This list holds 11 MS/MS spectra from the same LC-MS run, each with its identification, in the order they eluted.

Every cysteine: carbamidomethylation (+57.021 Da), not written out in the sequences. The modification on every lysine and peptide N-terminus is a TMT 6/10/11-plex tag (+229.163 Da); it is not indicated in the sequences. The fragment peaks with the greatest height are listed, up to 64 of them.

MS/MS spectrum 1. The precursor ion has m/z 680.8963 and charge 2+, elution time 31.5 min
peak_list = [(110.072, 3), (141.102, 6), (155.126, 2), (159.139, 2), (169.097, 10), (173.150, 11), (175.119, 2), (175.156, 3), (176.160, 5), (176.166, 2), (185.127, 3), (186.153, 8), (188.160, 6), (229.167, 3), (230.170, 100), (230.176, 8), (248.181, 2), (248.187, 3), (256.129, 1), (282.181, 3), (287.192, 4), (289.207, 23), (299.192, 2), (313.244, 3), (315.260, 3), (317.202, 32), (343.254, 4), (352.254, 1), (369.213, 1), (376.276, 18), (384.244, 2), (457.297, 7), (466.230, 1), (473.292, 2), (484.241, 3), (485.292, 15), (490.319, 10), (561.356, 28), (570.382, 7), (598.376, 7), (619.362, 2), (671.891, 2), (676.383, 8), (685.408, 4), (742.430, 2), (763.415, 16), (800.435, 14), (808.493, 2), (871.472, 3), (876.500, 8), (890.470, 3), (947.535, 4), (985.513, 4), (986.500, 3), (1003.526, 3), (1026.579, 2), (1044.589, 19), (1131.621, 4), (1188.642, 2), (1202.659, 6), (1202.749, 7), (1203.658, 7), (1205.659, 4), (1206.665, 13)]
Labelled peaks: y1 +K at 376.276, y2 +N at 490.319, y3 +A at 561.356, y4 +D at 676.383, y5 +S at 763.415, y6 +L at 876.500, y7 +A at 947.535, y8 +P at 1044.589, b1 +S at 317.202, b3 +PA at 485.292, b4 +L at 598.376, b5 +S at 685.408, b6 +D at 800.435, b7 +A at 871.472, b8 +N at 985.513, y2-NH3 at 473.292, y8-H2O at 1026.579, a1 at 289.207, a3 at 457.297, a4 at 570.382, prec-H2O²⁺ at 671.891, int. PA-CO at 141.102, int. PA at 169.097, int. AL at 185.127, int. PAL at 282.181, int. PALS at 369.213, int. PALSD at 484.241, whole tag at 230.170
Top hit: SPALSDANK (confidence 0.99)
Intensity explained: 72%
Protein: DNA mismatch repair protein Msh6 (MSH6, P52701)
Observed mass: 1359.778 Da

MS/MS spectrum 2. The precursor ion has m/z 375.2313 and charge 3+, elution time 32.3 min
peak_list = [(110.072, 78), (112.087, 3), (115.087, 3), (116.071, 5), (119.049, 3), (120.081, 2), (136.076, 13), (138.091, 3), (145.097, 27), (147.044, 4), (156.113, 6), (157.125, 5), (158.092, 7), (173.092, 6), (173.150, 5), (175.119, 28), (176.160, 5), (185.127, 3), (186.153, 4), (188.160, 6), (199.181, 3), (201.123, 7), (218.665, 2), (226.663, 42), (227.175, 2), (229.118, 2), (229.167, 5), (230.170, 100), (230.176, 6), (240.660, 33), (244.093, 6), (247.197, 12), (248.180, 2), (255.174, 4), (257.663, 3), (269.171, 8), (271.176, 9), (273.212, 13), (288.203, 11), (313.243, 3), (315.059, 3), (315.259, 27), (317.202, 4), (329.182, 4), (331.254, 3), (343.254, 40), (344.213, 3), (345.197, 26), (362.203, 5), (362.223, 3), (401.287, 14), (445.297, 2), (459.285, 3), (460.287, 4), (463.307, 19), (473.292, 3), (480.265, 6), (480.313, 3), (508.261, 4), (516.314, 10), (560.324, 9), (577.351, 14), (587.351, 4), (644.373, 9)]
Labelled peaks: y1 +R at 175.119, y2 +I at 288.203, y3 +I at 401.287, y4 +D at 516.314, y5 +A at 587.351, y6 +G at 644.373, b1 +I at 343.254, b2 +H at 480.313, b2²⁺ at 240.660, b3²⁺ +G at 269.171, b5²⁺ +AD at 362.203, y1-NH3 at 158.092, y2-NH3 at 271.176, a1 at 315.259, int. II-CO at 199.181, int. DI-CO at 201.123, int. II at 227.175, int. DI at 229.118, int. GAD at 244.093, Imm-H at 110.072, Imm-R-NH3 at 112.087, whole tag at 230.170
Top hit: IHGADIIR (confidence 0.99)
Intensity explained: 58%
Protein: Synaptotagmin-like protein 2 (SYTL2, Q9HCH5)
Observed mass: 1122.672 Da

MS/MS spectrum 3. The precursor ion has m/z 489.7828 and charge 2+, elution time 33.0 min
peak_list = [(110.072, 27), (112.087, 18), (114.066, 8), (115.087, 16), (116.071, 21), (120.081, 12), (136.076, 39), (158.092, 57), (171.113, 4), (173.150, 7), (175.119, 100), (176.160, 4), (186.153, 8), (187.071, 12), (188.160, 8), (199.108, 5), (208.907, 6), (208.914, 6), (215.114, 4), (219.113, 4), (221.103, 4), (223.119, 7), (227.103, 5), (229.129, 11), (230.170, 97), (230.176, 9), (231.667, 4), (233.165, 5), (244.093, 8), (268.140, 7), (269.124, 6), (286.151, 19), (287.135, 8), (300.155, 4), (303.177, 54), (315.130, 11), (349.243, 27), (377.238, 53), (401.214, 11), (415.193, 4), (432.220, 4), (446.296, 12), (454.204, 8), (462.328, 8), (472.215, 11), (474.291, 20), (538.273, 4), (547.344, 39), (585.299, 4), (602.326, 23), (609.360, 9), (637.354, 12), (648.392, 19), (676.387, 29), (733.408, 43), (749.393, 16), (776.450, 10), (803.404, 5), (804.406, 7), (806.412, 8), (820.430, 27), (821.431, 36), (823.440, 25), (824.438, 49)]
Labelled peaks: y1 +R at 175.119, y3 +GA at 303.177, y4 +E at 432.220, y6 +IG at 602.326, b1 +F at 377.238, b3 +IG at 547.344, b4 +E at 676.387, b5 +G at 733.408, y1-NH3 at 158.092, y2-NH3 at 229.129, y3-NH3 at 286.151, y4-NH3 at 415.193, y5-NH3 at 472.215, y6-NH3 at 585.299, a1 at 349.243, a2 at 462.328, a4 at 648.392, int. IG at 171.113, int. GE at 187.071, int. GEG at 244.093, int. IGE at 300.155, int. GEGA at 315.130, Imm-R-NH3 at 112.087, Imm-F at 120.081, whole tag at 230.170
Top hit: FIGEGAR (confidence 0.95)
Intensity explained: 59%
Protein: 26S proteasome regulatory subunit 8 (PSMC5, P62195)
Observed mass: 977.551 Da

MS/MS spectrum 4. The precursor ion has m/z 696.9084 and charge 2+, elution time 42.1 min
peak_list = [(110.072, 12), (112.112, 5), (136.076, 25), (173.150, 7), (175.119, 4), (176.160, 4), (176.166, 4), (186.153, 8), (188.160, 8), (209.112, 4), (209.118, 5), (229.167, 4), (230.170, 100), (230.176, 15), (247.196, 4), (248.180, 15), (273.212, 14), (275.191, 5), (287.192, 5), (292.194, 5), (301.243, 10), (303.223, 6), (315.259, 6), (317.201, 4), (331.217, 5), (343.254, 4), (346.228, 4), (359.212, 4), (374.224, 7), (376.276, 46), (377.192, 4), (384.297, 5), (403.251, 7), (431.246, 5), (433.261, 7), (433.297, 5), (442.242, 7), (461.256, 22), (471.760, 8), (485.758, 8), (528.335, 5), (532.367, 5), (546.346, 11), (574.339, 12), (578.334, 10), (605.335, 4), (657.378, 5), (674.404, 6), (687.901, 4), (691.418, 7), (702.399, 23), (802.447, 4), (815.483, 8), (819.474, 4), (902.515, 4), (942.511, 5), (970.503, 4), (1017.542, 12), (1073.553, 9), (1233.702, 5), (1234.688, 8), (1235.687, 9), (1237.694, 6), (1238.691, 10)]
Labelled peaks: y1 +K at 376.276, y3 +SD at 578.334, y4 +L at 691.418, y5 +Q at 819.474, b1 +G at 287.192, b2 +S at 374.224, b3 +S at 461.256, b4 +I at 574.339, b5 +Q at 702.399, b6 +L at 815.483, b7 +S at 902.515, b8 +D at 1017.542, y5-NH3 at 802.447, a2 at 346.228, a3 at 433.261, a4 at 546.346, a5 at 674.404, prec-H2O²⁺ at 687.901, whole tag at 230.170
Top hit: GSSIQLSDK (confidence 0.99)
Intensity explained: 49%
Protein: Transforming growth factor-beta receptor-associated protein 1 (TGFBRAP1, Q8WUH2)
Observed mass: 1391.802 Da

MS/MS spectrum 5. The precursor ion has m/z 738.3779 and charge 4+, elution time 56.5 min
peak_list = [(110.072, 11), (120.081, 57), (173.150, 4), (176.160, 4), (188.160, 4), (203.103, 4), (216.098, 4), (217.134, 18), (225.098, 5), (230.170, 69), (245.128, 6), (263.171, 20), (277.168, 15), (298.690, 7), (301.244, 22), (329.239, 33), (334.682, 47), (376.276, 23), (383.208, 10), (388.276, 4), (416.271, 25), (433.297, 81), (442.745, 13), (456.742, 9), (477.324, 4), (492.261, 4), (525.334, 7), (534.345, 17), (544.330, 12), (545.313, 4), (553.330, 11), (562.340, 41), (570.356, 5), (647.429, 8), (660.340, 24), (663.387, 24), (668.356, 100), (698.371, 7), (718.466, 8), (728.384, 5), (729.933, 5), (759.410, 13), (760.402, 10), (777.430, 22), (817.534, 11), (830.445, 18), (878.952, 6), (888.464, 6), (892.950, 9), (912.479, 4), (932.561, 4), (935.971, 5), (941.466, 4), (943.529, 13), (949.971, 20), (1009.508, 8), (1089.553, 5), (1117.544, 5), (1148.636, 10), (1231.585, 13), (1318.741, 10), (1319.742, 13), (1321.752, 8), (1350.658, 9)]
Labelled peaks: y1 +K at 376.276, y2 +G at 433.297, y3 +E at 562.340, y4 +T at 663.387, y5 +N at 777.430, b1 +V at 329.239, b2 +S at 416.271, b3 +H at 553.330, b3²⁺ at 277.168, b4 +D at 668.356, b4²⁺ at 334.682, b5²⁺ +P at 383.208, b6 +F at 912.479, b6²⁺ at 456.742, b7²⁺ +A at 492.261, b10²⁺ +QQR at 698.371, b13²⁺ +PYE at 892.950, b14²⁺ +N at 949.971, y3-H2O at 544.330, y3-NH3 at 545.313, y5-NH3 at 760.402, y6-NH3 at 888.464, b14-NH3²⁺ at 941.466, a1 at 301.244, a2 at 388.276, a3 at 525.334, int. NT at 216.098, int. PF-CO at 217.134, int. SH at 225.098, int. PF at 245.128, int. PFAQQR at 728.384, Imm-H at 110.072, Imm-F at 120.081, whole tag at 230.170
Top hit: VSHDPFAQQRPYENFQNTEGK (confidence 0.99)
Intensity explained: 72%
Protein: Receptor-interacting serine/threonine-protein kinase 1 (RIPK1, Q13546)
Observed mass: 2949.482 Da
Probable second peptide in the scan: VSEDVAIGTK [z=2] - y2 at 477.324, y3 at 534.345, y4 at 647.429, b4 at 660.340, y5 at 718.466, b5 at 759.410, y6 at 817.534, b6 at 830.445, y7 at 932.561, b7 at 943.529, y9 at 1148.636

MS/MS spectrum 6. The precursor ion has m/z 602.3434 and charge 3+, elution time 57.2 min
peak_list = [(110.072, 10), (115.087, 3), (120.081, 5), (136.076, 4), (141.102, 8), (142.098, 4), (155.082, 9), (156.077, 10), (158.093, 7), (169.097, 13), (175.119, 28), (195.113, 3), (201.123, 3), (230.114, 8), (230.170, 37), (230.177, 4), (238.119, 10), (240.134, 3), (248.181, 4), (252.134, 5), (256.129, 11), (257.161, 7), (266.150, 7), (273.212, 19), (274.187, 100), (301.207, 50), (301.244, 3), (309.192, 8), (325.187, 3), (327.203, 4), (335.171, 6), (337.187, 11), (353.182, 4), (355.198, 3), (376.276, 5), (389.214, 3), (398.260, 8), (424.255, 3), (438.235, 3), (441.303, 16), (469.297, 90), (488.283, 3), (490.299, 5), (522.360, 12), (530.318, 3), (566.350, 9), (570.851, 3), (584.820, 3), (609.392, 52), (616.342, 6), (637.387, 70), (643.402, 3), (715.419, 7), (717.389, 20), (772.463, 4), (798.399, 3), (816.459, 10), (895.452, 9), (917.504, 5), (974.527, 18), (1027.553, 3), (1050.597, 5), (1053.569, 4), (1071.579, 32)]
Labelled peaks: y1 +R at 175.119, y2 +V at 274.187, y3 +D at 389.214, y3²⁺ at 195.113, y4 +V at 488.283, y5 +Q at 616.342, y6 +T at 717.389, y7 +V at 816.459, y8 +T at 917.504, y9 +G at 974.527, y10 +P at 1071.579, y11²⁺ +P at 584.820, b1 +A at 301.207, b2 +P at 398.260, b3 +A at 469.297, b4 +P at 566.350, b5 +A at 637.387, y1-NH3 at 158.093, y2-NH3 at 257.161, y10-H2O at 1053.569, a1 at 273.212, a3 at 441.303, a5 at 609.392, int. PA-CO at 141.102, int. PG at 155.082, int. PA at 169.097, int. TV at 201.123, int. TQ at 230.114, int. PGT-H2O at 238.119, int. APA at 240.134, int. PPG at 252.134, int. PGT at 256.129, int. PAP at 266.150, int. PAPA at 337.187, int. PPGT at 353.182, int. PGTV at 355.198, whole tag at 230.170
Top hit: APAPAPPGTVTQVDVR (confidence 0.99)
Intensity explained: 83%
Protein: Epidermal growth factor receptor kinase substrate 8 (EPS8, Q12929)
Observed mass: 1804.008 Da

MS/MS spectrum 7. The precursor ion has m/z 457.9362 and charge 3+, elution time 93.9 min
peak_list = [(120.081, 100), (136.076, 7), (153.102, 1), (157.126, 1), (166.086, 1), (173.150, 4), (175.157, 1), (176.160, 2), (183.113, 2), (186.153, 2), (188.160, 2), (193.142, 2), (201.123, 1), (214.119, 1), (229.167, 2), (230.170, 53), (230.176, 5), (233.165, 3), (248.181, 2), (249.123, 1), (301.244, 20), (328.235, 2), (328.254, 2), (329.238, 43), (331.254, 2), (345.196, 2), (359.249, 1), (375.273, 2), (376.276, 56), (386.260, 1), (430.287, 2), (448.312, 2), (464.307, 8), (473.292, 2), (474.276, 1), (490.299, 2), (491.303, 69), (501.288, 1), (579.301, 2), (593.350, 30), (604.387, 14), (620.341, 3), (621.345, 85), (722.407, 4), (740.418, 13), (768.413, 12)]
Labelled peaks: y1 +K at 376.276, y2 +D at 491.303, y3 +L at 604.387, b1 +V at 329.238, b3 +YE at 621.345, b4 +F at 768.413, y1-NH3 at 359.249, y2-H2O at 473.292, y2-NH3 at 474.276, a1 at 301.244, a2 at 464.307, a3 at 593.350, a4 at 740.418, Imm-F at 120.081, Imm-Y at 136.076, whole tag at 230.170
Top hit: VYEFLDK (confidence 0.98)
Intensity explained: 89%
Protein: 26S proteasome non-ATPase regulatory subunit 3 (PSMD3, O43242)
Observed mass: 1370.787 Da

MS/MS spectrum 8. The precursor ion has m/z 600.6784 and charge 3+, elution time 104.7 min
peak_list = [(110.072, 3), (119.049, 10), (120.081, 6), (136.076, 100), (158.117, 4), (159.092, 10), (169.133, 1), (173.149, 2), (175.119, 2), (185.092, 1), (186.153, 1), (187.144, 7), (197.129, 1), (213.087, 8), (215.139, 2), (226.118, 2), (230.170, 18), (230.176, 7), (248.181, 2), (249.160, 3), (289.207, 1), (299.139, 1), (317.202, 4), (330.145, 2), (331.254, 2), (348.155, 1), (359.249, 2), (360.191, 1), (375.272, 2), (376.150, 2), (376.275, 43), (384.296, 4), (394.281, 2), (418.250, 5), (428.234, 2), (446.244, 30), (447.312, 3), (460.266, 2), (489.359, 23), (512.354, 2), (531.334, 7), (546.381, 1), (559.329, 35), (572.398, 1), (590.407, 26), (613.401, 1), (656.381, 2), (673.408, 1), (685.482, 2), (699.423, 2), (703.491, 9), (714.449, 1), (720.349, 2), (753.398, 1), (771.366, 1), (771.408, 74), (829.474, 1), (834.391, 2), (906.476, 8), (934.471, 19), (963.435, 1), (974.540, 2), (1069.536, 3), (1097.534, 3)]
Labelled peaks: y1 +K at 376.275, y2 +I at 489.359, y3 +T at 590.407, y4 +L at 703.491, b1 +S at 317.202, b2 +E at 446.244, b3 +L at 559.329, b4 +P at 656.381, b5 +D at 771.408, b6 +Y at 934.471, b7 +Y at 1097.534, y1-NH3 at 359.249, y3-H2O at 572.398, y4-H2O at 685.482, b2-H2O at 428.234, b5-H2O at 753.398, a1 at 289.207, a2 at 418.250, a3 at 531.334, a6 at 906.476, a7 at 1069.536, int. PD-CO at 185.092, int. LT-CO at 187.144, int. LT-H2O at 197.129, int. PD at 213.087, int. LT at 215.139, int. PDY at 376.150, Imm-Y at 136.076, whole tag at 230.170
Top hit: SELPDYYLTIK (confidence 0.99)
Intensity explained: 83%
Protein: Protein polybromo-1 (PBRM1, Q86U86)
Observed mass: 1799.013 Da

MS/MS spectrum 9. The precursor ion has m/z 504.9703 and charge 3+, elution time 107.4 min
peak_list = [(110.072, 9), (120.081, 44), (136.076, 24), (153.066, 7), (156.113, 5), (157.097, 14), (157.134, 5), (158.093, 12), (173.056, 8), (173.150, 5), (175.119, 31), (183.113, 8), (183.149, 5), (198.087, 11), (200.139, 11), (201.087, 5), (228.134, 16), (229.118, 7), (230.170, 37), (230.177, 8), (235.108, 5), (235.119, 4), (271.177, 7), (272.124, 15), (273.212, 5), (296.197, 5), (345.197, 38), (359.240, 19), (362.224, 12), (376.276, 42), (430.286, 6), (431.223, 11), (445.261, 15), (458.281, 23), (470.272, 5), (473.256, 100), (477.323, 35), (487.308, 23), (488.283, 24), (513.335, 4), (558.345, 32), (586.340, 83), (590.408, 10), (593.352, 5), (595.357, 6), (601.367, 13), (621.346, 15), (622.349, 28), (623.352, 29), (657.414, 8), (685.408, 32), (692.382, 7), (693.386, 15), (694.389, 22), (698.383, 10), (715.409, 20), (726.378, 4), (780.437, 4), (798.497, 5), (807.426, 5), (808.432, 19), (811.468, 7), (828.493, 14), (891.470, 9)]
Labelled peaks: y1 +R at 175.119, y3 +AL at 359.240, y4 +E at 488.283, y5 +I at 601.367, y6 +N at 715.409, y7 +L at 828.493, b1 +D at 345.197, b2 +Q at 473.256, b3 +L at 586.340, b4 +V at 685.408, b5 +L at 798.497, y1-NH3 at 158.093, y2-NH3 at 271.177, y4-H2O at 470.272, y6-NH3 at 698.383, y7-NH3 at 811.468, a2 at 445.261, a3 at 558.345, a4 at 657.414, int. LN-CO at 200.139, int. EA at 201.087, int. LN at 228.134, whole tag at 230.170
Top hit: DQLVLNIEALR (confidence 0.99)
Intensity explained: 51%
Protein: Liprin-alpha-1 (PPFIA1, Q13136)
Observed mass: 1511.889 Da

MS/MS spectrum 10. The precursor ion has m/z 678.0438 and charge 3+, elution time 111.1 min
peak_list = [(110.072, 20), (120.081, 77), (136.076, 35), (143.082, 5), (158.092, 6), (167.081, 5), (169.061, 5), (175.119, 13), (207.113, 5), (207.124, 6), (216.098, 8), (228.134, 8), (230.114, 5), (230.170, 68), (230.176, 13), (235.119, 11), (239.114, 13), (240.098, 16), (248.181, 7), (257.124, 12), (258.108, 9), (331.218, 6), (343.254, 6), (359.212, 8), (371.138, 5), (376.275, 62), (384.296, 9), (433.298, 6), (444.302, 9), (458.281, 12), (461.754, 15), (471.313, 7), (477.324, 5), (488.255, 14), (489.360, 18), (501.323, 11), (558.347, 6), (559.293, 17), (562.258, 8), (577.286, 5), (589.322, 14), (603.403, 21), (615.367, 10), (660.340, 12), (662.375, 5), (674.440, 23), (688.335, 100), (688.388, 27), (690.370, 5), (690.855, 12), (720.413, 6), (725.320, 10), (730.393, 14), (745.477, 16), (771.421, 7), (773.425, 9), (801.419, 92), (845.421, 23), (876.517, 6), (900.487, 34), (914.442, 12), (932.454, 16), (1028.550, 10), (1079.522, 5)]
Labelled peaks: y1 +K at 376.275, y2 +I at 489.360, y3 +N at 603.403, y4 +A at 674.440, y5 +A at 745.477, y6 +M at 876.517, b1 +E at 359.212, b2 +E at 488.255, b3 +A at 559.293, b4 +E at 688.335, b5 +L at 801.419, b6 +V at 900.487, b7 +Q at 1028.550, a1 at 331.218, a4 at 660.340, a5 at 773.425, int. AA at 143.082, int. VQ at 228.134, int. QQ at 257.124, whole tag at 230.170
Top hit: EEAELVQQMAANIK (confidence 0.99)
Intensity explained: 51%
Protein: Transmembrane protein 120B (TMEM120B, A0PK00)
Observed mass: 2031.110 Da

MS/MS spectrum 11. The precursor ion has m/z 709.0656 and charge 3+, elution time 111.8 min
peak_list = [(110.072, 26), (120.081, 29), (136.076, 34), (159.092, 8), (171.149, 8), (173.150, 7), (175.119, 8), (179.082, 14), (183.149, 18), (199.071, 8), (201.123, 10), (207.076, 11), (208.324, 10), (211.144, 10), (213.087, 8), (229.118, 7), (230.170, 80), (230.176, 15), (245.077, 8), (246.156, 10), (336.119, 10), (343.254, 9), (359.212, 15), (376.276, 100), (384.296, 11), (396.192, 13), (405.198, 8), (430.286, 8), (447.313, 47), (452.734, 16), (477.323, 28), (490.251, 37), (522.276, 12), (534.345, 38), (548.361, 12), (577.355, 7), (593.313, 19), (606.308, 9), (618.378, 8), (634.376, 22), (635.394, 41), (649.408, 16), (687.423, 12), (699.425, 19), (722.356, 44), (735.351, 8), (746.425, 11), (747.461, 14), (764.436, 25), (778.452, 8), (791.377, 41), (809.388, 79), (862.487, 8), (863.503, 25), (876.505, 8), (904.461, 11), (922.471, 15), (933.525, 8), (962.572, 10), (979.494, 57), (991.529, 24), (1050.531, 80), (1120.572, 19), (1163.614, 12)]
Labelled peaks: y1 +K at 376.276, y2 +A at 447.313, y3 +S at 534.345, y4 +T at 635.394, y5 +E at 764.436, y6 +V at 863.503, y7 +V at 962.572, b1 +E at 359.212, b2 +Y at 522.276, b3 +A at 593.313, b4 +E at 722.356, b5 +S at 809.388, b6 +I at 922.471, b7 +G at 979.494, b8 +A at 1050.531, b9 +I at 1163.614, y2-NH3 at 430.286, y5-H2O at 746.425, b5-H2O at 791.377, b6-H2O at 904.461, int. SI at 201.123, int. VE at 229.118, Imm-Y at 136.076, whole tag at 230.170
Top hit: EYAESIGAIVVETSAK (confidence 0.99)
Intensity explained: 61%
Protein: Ras-related protein Rab-31 (RAB31, Q13636)
Observed mass: 2124.175 Da

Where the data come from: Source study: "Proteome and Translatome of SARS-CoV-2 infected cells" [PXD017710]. The sample was taken from Homo sapiens. Conditions of this sample: run type: fraction series; material: cells; fraction: 4. Protein cleavage by trypsin. Instrument: Q Exactive HF; fragmentation: HCD.